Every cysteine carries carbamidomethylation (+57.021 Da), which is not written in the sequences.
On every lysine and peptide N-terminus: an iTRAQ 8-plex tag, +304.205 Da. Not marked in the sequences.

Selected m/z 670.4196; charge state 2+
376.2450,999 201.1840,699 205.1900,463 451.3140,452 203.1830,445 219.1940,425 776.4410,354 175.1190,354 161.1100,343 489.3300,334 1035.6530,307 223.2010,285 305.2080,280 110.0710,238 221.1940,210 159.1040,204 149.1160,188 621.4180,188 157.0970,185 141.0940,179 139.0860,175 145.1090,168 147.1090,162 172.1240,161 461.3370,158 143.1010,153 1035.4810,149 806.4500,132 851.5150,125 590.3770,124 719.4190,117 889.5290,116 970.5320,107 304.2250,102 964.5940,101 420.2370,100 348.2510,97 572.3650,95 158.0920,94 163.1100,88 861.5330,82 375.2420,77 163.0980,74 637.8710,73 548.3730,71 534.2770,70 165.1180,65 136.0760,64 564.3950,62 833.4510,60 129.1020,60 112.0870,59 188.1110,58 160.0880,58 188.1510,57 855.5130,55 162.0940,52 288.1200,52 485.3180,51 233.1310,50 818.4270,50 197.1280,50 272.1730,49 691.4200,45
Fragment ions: b1 376.2450; y1 451.3140; b5 776.4410; b2 489.3300; whole tag 305.2080; y3 621.4180; a2 461.3370; y5 851.5150; b3 590.3770; b4 719.4190; b6 889.5290; y6 964.5940; a1 348.2510; b3-H2O 572.3650; a6 861.5330; y2 564.3950; a4 691.4200
Plausible peptides:
  ALTEGIK (prob. 0.99)
PTMs: only the fixed ones | Elemental formula: C46[13C]14H106N14[15N]2O17 | Precursor error: -6.4 ppm | Share of listed intensity explained: 34% | Bonds covered: 6 of 6 | Protein: Mg-protoporphyrin IX chelatase (chlI, A0A6B9XTZ5) | Organism: Phaeodactylum tricornutum | Precursor neutral mass: 1338.825 Da | Order not fixed by the main ion series: none

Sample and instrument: The sample was taken from Phaeodactylum tricornutum. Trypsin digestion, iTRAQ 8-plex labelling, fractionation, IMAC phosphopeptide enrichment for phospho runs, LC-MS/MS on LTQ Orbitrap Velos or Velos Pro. Proteins were cut into peptides with trypsin. Instrument for these spectra: LTQ Orbitrap Velos.